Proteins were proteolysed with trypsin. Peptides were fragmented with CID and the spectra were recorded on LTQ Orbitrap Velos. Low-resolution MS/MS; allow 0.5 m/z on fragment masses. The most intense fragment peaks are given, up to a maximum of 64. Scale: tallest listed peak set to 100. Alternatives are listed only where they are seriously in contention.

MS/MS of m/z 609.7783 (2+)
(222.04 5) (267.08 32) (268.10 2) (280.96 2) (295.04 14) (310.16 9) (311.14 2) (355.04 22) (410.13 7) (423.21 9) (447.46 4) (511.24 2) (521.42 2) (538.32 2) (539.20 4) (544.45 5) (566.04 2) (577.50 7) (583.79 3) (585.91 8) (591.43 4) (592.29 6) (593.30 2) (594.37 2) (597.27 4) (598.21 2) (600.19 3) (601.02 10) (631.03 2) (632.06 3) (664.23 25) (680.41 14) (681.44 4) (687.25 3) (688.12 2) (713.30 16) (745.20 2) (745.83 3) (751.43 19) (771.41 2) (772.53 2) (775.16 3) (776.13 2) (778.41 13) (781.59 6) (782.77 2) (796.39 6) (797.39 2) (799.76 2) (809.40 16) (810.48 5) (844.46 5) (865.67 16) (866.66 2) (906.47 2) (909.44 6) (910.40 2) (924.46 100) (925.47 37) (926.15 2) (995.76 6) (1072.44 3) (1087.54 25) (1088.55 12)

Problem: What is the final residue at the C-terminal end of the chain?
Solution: Residue: lysine (K).

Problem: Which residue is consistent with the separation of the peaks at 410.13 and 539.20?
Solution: Between the peaks lies a gap of 129.07, matching glutamate (E), for which the residue mass is 129.04.

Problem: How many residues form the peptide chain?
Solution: Peptide length = 9 residues.

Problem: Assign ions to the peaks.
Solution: 310.16 -> y2, 423.21 -> y3, 680.41 -> y5, 809.40 -> y6, 924.46 -> y7, 1087.54 -> y8, 544.45 -> y8++, 295.04 -> b2, 410.13 -> b3, 539.20 -> b4, 796.39 -> b6, 909.44 -> b7, 1072.44 -> b8, 591.43 -> y4-H2O, 906.47 -> y7-H2O, 778.41 -> b6-H2O, 267.08 -> a2, 601.02 -> precursor-H2O++, 681.44 -> y5 M+1, 797.39 -> b6 M+1, 810.48 -> y6 M+1, 910.40 -> b7 M+1, 925.47 -> y7 M+1, 1088.55 -> y8 M+1

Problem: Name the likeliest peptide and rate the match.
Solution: MYDEAWIYK
Assignment confidence: very high, 99%

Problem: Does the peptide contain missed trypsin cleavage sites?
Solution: No, none.

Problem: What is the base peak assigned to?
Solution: m/z: 924.46 | Ion: y7 | Description: the last 7 residues (DEAWIYK), charge 1+

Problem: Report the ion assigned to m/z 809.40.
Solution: The peak at m/z 809.40 is y6: the last 6 residues (EAWIYK), charge 1+.